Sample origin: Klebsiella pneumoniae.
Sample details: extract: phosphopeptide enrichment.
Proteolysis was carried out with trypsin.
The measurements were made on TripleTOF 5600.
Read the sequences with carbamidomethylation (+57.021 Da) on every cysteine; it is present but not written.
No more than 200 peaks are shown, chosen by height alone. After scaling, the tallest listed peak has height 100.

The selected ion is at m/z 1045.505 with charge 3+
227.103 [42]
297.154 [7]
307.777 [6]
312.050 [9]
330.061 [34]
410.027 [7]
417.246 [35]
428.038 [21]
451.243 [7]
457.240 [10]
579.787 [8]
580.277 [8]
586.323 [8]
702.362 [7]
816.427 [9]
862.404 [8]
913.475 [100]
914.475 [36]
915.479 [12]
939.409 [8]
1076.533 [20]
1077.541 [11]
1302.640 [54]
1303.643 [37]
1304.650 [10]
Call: VAAGASAGNYVNTIAVEDEPEYPGNLDLER
Certainty: tentative, 60%
Could also be: other (tentative, 40%)
Measured neutral mass: 3133.493 Da
Peaks accounted for:
913.475: y8
1302.640: y11
227.103: int(EP)
1303.643: y11 iso1
914.475: y8 iso1
417.246: y3
1076.533: y9
915.479: y8 iso2
1077.541: y9 iso1
1304.650: y11 iso2
457.240: b6
816.427: y7
862.404: b10